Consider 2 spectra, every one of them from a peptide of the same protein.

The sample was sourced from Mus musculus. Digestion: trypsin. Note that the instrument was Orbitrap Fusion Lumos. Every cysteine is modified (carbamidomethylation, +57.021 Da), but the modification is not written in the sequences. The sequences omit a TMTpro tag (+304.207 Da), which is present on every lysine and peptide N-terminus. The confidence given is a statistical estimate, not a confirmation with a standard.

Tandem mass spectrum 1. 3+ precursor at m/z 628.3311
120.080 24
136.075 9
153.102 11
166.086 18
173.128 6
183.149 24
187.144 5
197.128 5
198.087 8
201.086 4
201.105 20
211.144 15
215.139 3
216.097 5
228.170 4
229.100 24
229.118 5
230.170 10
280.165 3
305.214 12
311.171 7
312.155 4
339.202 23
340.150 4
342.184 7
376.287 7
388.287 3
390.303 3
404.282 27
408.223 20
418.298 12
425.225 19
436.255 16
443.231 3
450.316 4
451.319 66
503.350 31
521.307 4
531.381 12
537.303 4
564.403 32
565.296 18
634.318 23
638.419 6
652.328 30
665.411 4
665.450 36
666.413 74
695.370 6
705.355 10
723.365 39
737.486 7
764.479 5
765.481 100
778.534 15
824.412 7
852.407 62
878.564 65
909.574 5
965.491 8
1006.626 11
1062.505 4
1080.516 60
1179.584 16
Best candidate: MESAELDVPIQSIF, 99%
Annotation:
* 120.080 = F immonium
* 166.086 = y1
* 305.214 = intact tag
* 312.155 = internal DVP
* 339.202 = internal PIQ
* 436.255 = b1
* 537.303 = a2
* 565.296 = b2
* 634.318 = b3-H2O
* 652.328 = b3
* 695.370 = a4
* 705.355 = b4-H2O
* 723.365 = b4
* 824.412 = a5
* 852.407 = b5
* 965.491 = b6
* 1062.505 = b7-H2O
* 1080.516 = b7
* 1179.584 = b8

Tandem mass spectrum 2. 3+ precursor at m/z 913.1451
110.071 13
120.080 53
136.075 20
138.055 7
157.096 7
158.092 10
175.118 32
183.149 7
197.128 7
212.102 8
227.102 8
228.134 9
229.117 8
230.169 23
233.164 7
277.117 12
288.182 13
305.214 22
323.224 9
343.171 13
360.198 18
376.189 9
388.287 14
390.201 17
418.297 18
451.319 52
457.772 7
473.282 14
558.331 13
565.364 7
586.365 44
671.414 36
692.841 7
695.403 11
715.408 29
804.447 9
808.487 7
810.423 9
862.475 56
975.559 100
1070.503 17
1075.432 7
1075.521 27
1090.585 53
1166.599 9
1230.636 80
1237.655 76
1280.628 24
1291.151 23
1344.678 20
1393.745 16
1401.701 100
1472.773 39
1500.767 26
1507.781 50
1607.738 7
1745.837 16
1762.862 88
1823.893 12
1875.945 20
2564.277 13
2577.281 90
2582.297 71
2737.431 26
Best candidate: NRIPESGGDNGVFDIFELIGGAR, 99%
Annotation:
* 120.080 = F immonium
* 157.096 = internal GV
* 158.092 = y1-NH3
* 175.118 = y1
* 227.102 = internal PE
* 228.134 = internal IGG
* 229.117 = internal DI
* 277.117 = internal FE
* 288.182 = b2^2
* 305.214 = intact tag
* 343.171 = y4-NH3
* 360.198 = y4
* 376.189 = internal FDI
* 390.201 = internal IFE
* 457.772 = b5^2
* 473.282 = y5
* 558.331 = b2-NH3
* 586.365 = y6
* 671.414 = b3-NH3
* 692.841 = b11-NH3^2
* 715.408 = y7
* 862.475 = y8
* 975.559 = y9
* 1090.585 = y10
* 1230.636 = b9
* 1237.655 = y11
* 1344.678 = b10
* 1393.745 = y13
* 1401.701 = b11
* 1472.773 = a12
* 1500.767 = b12
* 1507.781 = y14
* 1745.837 = b14-NH3
* 1762.862 = b14
* 1823.893 = y18
* 1875.945 = b15
* 2737.431 = prec

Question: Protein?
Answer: Thrombospondin-1 (Thbs1, P35441).

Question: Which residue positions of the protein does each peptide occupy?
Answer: NRIPESGGDNGVFDIFELIGGAR (19-41), MESAELDVPIQSIF (174-187).

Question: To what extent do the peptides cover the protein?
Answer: 37 of 1170 residues (3%).